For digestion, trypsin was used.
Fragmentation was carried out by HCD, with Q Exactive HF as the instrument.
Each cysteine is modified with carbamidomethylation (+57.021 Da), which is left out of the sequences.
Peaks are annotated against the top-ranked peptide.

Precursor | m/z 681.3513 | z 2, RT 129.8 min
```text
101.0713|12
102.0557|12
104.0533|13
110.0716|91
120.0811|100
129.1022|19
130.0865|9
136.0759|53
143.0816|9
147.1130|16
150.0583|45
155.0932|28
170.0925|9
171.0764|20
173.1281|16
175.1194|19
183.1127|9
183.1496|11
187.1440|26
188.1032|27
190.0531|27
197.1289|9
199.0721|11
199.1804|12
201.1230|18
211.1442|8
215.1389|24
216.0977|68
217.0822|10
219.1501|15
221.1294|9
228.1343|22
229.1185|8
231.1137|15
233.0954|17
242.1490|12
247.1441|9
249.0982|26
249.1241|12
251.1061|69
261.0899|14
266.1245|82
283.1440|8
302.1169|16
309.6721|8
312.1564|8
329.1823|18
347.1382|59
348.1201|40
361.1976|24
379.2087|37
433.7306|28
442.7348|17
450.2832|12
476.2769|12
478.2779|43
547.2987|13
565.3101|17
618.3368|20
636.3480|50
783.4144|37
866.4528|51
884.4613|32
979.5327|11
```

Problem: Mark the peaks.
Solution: [(150.0583, "y1"), (251.1061, "y2"), (266.1245, "b2"), (379.2087, "b3"), (478.2779, "b4"), (565.3101, "b5"), (636.3480, "b6"), (783.4144, "b7"), (884.4613, "b8"), (442.7348, "b8++"), (233.0954, "y2-H2O"), (347.1382, "y3-H2O"), (348.1201, "y3-NH3"), (249.0982, "b2-NH3"), (361.1976, "b3-H2O"), (547.2987, "b5-H2O"), (618.3368, "b6-H2O"), (309.6721, "b6-H2O++"), (866.4528, "b8-H2O"), (433.7306, "b8-H2O++"), (979.5327, "b9-H2O"), (450.2832, "a4"), (187.1440, "int(TL-CO)"), (188.1032, "int(NT-CO)"), (197.1289, "int(TL-H2O)"), (215.1389, "int(TL)"), (216.0977, "int(NT)"), (221.1294, "int(FT-CO)"), (228.1343, "int(LN)"), (231.1137, "int(FT-H2O)"), (242.1490, "int(QL)"), (249.1241, "int(FT)"), (329.1823, "int(TLN)"), (101.0713, "imm(Q)"), (104.0533, "imm(M)"), (110.0716, "imm(H)"), (120.0811, "imm(F)")]

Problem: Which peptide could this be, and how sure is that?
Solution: {"HQLVSAFTLNTM": "very strong, 99%"}

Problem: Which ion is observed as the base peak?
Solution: That's imm(F) at m/z 120.0811, in other words the immonium ion of phenylalanine.

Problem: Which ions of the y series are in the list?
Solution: y1 and y2.